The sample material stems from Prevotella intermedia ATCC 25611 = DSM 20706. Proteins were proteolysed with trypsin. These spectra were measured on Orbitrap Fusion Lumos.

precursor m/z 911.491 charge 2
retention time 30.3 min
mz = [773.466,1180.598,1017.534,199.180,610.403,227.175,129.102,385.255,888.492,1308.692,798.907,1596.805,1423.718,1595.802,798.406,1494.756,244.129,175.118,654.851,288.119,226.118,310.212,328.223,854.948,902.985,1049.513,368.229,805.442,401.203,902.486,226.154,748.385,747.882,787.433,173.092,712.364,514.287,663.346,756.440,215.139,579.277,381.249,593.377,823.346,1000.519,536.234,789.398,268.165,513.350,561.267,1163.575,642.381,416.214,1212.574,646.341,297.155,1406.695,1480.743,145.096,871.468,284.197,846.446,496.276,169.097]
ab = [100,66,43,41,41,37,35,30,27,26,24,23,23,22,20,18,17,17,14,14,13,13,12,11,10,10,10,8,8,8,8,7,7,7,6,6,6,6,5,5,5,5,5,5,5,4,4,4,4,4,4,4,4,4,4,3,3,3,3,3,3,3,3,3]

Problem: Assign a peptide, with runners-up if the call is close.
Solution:
- ILTADKYEDYPKPLR (confident, 99%)

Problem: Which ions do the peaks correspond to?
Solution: 145.096 = int TA-CO | 173.092 = int TA | 175.118 = y1 | 199.180 = a2 | 215.139 = int LT | 226.154 = int PK | 227.175 = b2 | 244.129 = int DK | 288.119 = int TAD | 310.212 = b3-H2O | 328.223 = b3 | 368.229 = y3-NH3 | 381.249 = b4-H2O | 385.255 = y3 | 401.203 = int LTAD | 416.214 = int TADK | 496.276 = b5-H2O | 513.350 = y4 | 514.287 = b5 | 536.234 = int DKYE | 593.377 = y5-NH3 | 610.403 = y5 | 642.381 = b6 | 646.341 = y10-NH3^2 | 654.851 = y10^2 | 712.364 = y11^2 | 747.882 = y12^2 | 748.385 = y12^2 M+1 | 756.440 = y6-NH3 | 773.466 = y6 | 787.433 = b7-H2O | 789.398 = y13-H2O^2 | 798.406 = y13^2 | 798.907 = y13^2 M+1 | 805.442 = b7 | 854.948 = y14^2 | 871.468 = y7-NH3 | 888.492 = y7 | 902.486 = precursor-H2O^2 | 902.985 = precursor-H2O^2 M+1 | 1017.534 = y8 | 1049.513 = b9 | 1163.575 = y9-NH3 | 1180.598 = y9 | 1212.574 = b10 | 1308.692 = y10 | 1406.695 = y11-NH3 | 1423.718 = y11 | 1494.756 = y12 | 1595.802 = y13 | 1596.805 = y13 M+1

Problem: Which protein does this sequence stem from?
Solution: Lipoprotein (CUC04_07570, A0A2G9II81), residues 102 to 116 (not unique: other genes encoding it, 12).

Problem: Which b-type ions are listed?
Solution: b2, b3, b5, b6, b7, b9 and b10.

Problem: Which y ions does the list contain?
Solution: y1, y3, y4, y5, y6, y7, y8, y9, y10, y11, y12, y13 and y14.

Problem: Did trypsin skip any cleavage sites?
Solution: 1 skipped, after K6.